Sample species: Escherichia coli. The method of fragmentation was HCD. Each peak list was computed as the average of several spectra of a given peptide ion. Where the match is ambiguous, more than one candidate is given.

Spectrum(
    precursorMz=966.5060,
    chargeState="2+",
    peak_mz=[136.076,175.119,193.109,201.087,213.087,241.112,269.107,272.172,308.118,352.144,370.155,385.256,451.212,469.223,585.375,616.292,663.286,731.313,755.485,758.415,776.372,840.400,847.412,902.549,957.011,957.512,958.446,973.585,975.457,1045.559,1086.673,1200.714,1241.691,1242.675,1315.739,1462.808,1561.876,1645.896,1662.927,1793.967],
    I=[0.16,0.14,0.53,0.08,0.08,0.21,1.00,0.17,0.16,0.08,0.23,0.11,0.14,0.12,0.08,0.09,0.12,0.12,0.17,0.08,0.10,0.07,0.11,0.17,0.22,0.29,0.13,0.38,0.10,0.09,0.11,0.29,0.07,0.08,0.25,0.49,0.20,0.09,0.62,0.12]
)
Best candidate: HMTVFDN(deam)IAFGLTVLPR
Match confidence: confident, 99%
Calculated monoisotopic mass: 1930.9975 Da; Matched intensity: 43%; Backbone bonds with an ion: 13 of 16; Protein: Sulfate/thiosulfate import ATP-binding protein CysA (cysA, P16676); Organism: Escherichia coli
Ion assignments:
  175.119 y1
  241.112 a2
  269.107 b2
  272.172 y2
  352.144 b3-H2O
  370.155 b3
  385.256 y3
  451.212 b4-H2O
  469.223 b4
  585.375 y5
  616.292 b5
  731.313 b6
  755.485 y7
  902.549 y8
  973.585 y9
  1086.673 y10
  1645.896 y15-H2O